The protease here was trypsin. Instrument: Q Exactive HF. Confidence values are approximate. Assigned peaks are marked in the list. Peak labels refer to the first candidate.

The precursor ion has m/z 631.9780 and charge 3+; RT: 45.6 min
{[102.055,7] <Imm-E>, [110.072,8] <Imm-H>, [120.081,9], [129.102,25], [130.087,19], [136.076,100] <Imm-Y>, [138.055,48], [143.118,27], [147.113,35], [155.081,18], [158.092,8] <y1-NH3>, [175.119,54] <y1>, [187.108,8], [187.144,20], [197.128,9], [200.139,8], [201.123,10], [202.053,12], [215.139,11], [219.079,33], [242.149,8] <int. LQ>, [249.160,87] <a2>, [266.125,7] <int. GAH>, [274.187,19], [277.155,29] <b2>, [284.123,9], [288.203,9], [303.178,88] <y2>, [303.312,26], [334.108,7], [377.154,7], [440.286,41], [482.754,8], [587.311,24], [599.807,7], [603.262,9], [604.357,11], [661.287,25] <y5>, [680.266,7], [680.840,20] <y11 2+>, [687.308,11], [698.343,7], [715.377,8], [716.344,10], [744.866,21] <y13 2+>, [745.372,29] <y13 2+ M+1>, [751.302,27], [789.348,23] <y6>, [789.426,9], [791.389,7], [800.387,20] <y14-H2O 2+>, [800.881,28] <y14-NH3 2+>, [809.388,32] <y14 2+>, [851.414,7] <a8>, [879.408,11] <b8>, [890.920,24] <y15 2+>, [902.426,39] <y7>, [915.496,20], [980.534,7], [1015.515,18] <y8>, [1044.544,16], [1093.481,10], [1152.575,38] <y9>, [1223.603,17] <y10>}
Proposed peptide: LYEGAHAHILQNEDQR
Conf.: 99%
Formula: C81H124N26O27
Calculated monoisotopic mass: 1892.9129 Da
Mass error: -0.4 ppm
Explained intensity: 55%
Bond coverage: 12 of 15
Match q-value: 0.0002
Observed mass: 1892.912 Da